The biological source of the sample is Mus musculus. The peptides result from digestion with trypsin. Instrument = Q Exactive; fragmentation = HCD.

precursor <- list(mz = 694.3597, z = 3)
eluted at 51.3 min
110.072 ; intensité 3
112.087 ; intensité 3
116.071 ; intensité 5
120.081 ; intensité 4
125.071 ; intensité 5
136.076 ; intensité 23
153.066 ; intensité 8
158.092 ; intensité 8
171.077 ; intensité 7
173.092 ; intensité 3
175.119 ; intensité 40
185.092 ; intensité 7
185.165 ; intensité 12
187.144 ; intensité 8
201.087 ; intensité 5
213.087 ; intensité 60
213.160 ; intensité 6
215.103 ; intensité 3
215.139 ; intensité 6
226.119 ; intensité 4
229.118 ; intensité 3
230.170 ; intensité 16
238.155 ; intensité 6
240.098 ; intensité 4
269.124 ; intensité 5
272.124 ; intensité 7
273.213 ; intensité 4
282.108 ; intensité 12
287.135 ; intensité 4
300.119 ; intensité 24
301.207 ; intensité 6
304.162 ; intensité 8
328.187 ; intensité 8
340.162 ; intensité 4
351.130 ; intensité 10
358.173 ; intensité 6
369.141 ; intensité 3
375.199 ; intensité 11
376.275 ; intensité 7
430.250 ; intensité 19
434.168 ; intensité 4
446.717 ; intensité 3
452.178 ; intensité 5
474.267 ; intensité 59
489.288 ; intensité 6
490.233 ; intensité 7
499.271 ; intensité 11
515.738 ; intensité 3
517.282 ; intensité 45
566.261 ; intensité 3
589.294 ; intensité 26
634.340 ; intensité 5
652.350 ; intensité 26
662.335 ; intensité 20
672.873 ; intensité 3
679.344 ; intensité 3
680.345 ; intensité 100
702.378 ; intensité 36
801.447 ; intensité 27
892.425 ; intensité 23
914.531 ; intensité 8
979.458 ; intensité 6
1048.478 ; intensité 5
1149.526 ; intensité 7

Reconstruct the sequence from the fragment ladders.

The 3+ precursor at m/z 694.3597 corresponds to a neutral mass of 2080.057 Da.

Starting from water plus a proton (19.018), the y series reads from the C-terminus:
y1 175.119: +156.101 = R
y2 304.162: +129.043 = E
y3 375.199: +71.037 = A
y4 474.267: +99.068 = V
y5 589.294: +115.027 = D
y6 702.378: +113.084 = L/I
y7 801.447: +99.069 = V
y8 914.531: +113.084 = L/I
How far from the last y ion to MH+? 1166.53 = an unread stretch

Stepping through the b ions from the N-terminus, beginning from a proton (1.007):
b1 301.207: +300.200 = A with the terminal +229.16
b2 430.250: +129.043 = E
b3 517.282: +87.032 = S
b4 680.345: +163.063 = Y
b6 892.425: +212.080 = tentatively D + P, order unknown
b7 979.458: +87.033 = S

b 979.458 plus y 914.531 differs from the neutral mass plus two protons by 188.08 = tentatively S + T, order unknown

Sequence with mass gaps: [TMT6plex]-AESY{212.080}S{188.08}LVLDVAER. Mass does not tell L from I, so L stands for either.

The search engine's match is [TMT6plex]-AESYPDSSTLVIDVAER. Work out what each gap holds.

The gap of 212.080 is PD, calculated 212.080.
The gap of 188.08 is ST, calculated 188.080.
Calculated mass 2080.053 Da; observed 2080.057 Da.

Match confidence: confident
Peak assignments: 112.087 [immonium R-NH3]; 136.076 [immonium Y]; 158.092 [y1-NH3]; 173.092 [int(AE-CO)]; 175.119 [y1]; 185.092 [int(PD-CO)]; 185.165 [int(LV-CO)]; 187.144 [int(TL-CO)]; 201.087 [int(AE)]; 213.087 [int(PD)]; 213.160 [int(LV)]; 215.103 [int(DV)]; 215.139 [int(TL)]; 229.118 [int(ID)]; 230.170 [cleaved tag]; 273.213 [a1]; 282.108 [int(PDS-H2O)]; 287.135 [y2-NH3]; 300.119 [int(PDS)]; 301.207 [b1]; 304.162 [y2]; 328.187 [int(VID)]; 358.173 [y3-NH3]; 375.199 [y3]; 430.250 [b2]; 474.267 [y4]; 489.288 [a3]; 499.271 [b3-H2O]; 517.282 [b3]; 589.294 [y5]; 652.350 [a4]; 662.335 [b4-H2O]; 680.345 [b4]; 702.378 [y6]; 801.447 [y7]; 892.425 [b6]; 914.531 [y8]; 979.458 [b7]; 1048.478 [b8-H2O]; 1149.526 [b9-H2O]